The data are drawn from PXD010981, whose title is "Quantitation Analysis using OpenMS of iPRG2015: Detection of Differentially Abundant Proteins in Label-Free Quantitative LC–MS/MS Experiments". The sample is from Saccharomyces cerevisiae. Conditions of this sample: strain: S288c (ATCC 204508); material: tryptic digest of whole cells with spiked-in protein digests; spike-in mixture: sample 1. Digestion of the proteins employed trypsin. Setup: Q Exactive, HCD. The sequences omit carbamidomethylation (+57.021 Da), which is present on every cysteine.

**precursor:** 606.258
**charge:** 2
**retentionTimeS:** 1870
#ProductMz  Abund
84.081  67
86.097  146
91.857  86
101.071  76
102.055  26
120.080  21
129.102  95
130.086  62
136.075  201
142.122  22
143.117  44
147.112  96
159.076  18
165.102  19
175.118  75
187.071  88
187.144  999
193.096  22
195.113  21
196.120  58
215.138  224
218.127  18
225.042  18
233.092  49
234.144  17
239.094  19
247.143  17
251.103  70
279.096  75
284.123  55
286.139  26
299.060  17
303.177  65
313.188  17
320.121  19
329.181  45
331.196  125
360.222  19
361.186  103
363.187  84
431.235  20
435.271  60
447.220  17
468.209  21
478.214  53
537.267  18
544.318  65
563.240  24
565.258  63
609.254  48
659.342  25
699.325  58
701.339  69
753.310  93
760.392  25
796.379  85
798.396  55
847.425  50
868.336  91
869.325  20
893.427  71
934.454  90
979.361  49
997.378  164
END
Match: TLEDGSMDTDK
Conf.: secure
Elemental formula: C47H78N12O23S; Monoisotopic mass: 1210.5023 Da; Intensity explained: 49%; Backbone bonds with an ion: 7 of 10; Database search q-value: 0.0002; From protein: Ubiquinone biosynthesis monooxygenase COQ6, mitochondrial (COQ6, P53318); Position in protein: 303-313; Neutral mass: 1210.501 Da
Ions assigned:
a2 187.144
b2 215.138
y9 997.378
imm L/I 86.097
y1 147.112
y1-H2O 129.102
y7 753.310
y8 868.336
y3 363.187
imm K-NH3 84.081
y1-NH3 130.086
y4 478.214
y9-H2O 979.361
y5 609.254
imm E 102.055